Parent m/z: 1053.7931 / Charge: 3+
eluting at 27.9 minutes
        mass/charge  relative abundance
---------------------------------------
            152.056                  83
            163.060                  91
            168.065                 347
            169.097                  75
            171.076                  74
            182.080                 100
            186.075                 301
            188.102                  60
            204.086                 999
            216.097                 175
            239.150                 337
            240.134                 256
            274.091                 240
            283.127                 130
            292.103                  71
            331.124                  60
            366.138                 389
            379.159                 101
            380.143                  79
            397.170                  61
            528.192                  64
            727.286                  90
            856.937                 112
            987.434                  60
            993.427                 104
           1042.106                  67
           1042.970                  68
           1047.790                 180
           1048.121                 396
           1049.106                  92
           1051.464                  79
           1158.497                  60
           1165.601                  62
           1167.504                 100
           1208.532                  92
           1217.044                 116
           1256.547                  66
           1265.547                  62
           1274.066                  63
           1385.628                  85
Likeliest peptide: QKPATETSMNTASHSLC[Carbamidomethyl]EQTMVNSENTY
Posterior probability: 90%
Elemental formula: C127H203N37O51S3; Precursor error: -0.5 ppm; Intensity explained: 45%; Backbone bonds with an ion: 8 of 27; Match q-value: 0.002; Specificity: one end was not made by the enzyme
Peak assignments: 1048.12 -> precursor-NH3+++, 239.15 -> b2-H2O, 240.13 -> b2-NH3, 1047.79 -> precursor-H2O+++, 216.10 -> int NT, 283.13 -> y2, 1217.04 -> b22++, 379.16 -> y3-H2O, 182.08 -> y1, 1167.50 -> b21++, 1208.53 -> b22-NH3++, 727.29 -> y6, 380.14 -> y3-NH3, 1051.46 -> b19++, 169.10 -> b3-NH3++, 1274.07 -> b23++, 1265.55 -> b23-NH3++, 397.17 -> y3, 987.43 -> b18++, 188.10 -> int NT-CO, 1158.50 -> b21-H2O++, 331.12 -> int NSE

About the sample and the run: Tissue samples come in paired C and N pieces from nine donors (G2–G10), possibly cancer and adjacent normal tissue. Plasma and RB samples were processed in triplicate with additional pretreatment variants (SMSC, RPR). The digesting enzyme was trypsin. Fragmentation type: HCD.